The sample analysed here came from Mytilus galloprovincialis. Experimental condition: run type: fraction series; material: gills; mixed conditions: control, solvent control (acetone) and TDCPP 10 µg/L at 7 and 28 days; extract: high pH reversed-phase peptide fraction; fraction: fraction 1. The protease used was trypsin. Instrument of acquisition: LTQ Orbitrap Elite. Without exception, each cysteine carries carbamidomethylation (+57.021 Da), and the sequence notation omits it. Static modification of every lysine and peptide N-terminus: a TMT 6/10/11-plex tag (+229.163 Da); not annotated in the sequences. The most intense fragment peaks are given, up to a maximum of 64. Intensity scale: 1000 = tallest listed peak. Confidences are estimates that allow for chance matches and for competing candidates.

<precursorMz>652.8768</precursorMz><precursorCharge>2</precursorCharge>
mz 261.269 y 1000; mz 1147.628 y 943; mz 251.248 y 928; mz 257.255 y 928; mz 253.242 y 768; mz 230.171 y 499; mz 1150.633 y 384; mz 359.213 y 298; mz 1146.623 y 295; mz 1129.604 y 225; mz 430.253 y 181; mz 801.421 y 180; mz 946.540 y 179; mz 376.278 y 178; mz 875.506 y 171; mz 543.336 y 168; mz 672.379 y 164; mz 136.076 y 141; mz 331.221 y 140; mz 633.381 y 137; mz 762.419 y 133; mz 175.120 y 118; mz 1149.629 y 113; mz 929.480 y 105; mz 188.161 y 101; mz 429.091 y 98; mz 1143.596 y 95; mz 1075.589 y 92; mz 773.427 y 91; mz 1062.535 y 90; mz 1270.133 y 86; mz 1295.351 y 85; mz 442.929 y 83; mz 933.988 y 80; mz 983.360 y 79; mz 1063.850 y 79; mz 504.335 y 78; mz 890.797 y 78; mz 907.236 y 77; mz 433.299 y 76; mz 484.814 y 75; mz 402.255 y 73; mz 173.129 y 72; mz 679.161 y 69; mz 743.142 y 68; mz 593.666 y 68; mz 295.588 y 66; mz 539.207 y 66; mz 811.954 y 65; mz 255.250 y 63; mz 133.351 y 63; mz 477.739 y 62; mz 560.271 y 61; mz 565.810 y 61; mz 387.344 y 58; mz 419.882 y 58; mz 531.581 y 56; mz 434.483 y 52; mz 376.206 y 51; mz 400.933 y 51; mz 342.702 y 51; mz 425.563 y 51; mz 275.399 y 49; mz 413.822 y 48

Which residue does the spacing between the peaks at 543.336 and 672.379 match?
A residue mass of 129.043, that of glutamate (E), matches the observed gap of 129.043.

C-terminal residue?
Lysine [K].

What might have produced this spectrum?
EALEEAGK
Certainty: secure, 99%

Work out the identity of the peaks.
  230.171 cleaved tag
  331.221 a(1)+
  359.213 b(1)+
  376.278 y(1)+
  402.255 a(2)+
  430.253 b(2)+
  433.299 y(2)+
  504.335 y(3)+
  543.336 b(3)+
  633.381 y(4)+
  672.379 b(4)+
  762.419 y(5)+
  773.427 a(5)+
  801.421 b(5)+
  875.506 y(6)+
  929.480 b(7)+
  946.540 y(7)+

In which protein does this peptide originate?
ATP-binding cassette, subfamily B (MDR/TAP), member 1 (MGAL_10B000800, A0A8B6DW57), residues 946 to 953 (shared; other genes: 1).

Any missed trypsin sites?
No, none.

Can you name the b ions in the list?
b1, b2, b3, b4, b5 and b7.